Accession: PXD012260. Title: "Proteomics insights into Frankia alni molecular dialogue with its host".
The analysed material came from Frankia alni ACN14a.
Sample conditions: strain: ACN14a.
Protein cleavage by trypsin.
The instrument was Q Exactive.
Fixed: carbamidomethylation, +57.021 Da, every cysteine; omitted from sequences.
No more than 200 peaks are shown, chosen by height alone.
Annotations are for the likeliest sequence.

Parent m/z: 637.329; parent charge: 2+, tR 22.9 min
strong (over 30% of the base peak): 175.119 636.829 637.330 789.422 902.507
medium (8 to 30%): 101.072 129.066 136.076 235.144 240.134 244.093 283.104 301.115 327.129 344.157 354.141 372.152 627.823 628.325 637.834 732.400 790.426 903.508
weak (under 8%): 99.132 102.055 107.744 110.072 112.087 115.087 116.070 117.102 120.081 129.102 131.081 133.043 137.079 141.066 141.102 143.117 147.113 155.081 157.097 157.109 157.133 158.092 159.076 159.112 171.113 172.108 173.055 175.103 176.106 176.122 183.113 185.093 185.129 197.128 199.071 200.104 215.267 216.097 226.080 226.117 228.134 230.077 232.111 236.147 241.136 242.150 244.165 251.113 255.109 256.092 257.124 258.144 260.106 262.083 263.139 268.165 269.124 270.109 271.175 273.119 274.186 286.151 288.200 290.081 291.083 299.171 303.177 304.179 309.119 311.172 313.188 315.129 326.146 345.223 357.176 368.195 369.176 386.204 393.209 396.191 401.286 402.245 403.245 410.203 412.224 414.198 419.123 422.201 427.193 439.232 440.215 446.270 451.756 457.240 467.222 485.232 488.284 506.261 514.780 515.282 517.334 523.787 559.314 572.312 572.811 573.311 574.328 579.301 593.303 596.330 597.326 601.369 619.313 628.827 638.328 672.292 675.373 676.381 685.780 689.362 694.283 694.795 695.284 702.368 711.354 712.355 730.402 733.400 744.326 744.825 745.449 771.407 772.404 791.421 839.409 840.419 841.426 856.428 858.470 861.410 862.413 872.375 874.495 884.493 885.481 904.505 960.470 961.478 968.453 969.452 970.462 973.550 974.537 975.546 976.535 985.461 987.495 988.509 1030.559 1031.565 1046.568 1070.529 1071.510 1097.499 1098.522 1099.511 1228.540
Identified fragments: 101.072 a2, 112.087 immonium R-NH3, 129.066 b2, 143.117 int(LG-CO), 157.109 y1-H2O, 157.133 int(AL-CO), 158.092 y1-NH3, 171.113 int(LG), 173.055 int(GD), 175.119 y1, 176.122 y1 isotope, 185.129 int(AL), 216.097 a3, 226.080 b3-H2O, 228.134 int(LGG), 230.077 int(GDG), 242.150 int(GAL), 244.093 b3, 273.119 a4, 274.186 y2, 283.104 b4-H2O, 299.171 int(GALG), 301.115 b4, 344.157 a5, 345.223 y3, 354.141 b5-H2O, 357.176 int(DGAL), 372.152 b5, 386.204 y8-H2O^2, 446.270 y4, 451.756 y9^2, 457.240 a6, 467.222 b6-H2O, 485.232 b6, 574.328 y5, 593.303 y13-NH3^2, 637.330 parent^2, 637.834 parent^2 isotope, 675.373 y6, 676.381 y6 isotope, 732.400 y7, 733.400 y7 isotope, 771.407 y8-H2O, 772.404 y8-H2O isotope, 789.422 y8, 790.426 y8 isotope, 884.493 y9-H2O, 885.481 y9-NH3, 902.507 y9, 903.508 y9 isotope, 904.505 y9 2nd isotope, 973.550 y10, 1030.559 y11, 1031.565 y11 isotope
Hits:
1) AGDGALGGTQTAVR, 0.99
Mods: none; Elemental formula: C51H88N18O20; Monoisotopic mass: 1272.6422 Da; Bonds covered: 12 of 13; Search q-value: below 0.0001; Organism: Frankia alni; Measured neutral mass: 1272.643 Da
Another precursor seems to contribute: ASVYVCEEEQDGHVQR (3+, m/z 635.95): 159.076 b2, 258.144 b3, 303.177 y2, 402.245 y3, 596.330 y5, 711.354 y6, 839.409 y7, 968.453 y8, 1097.499 y9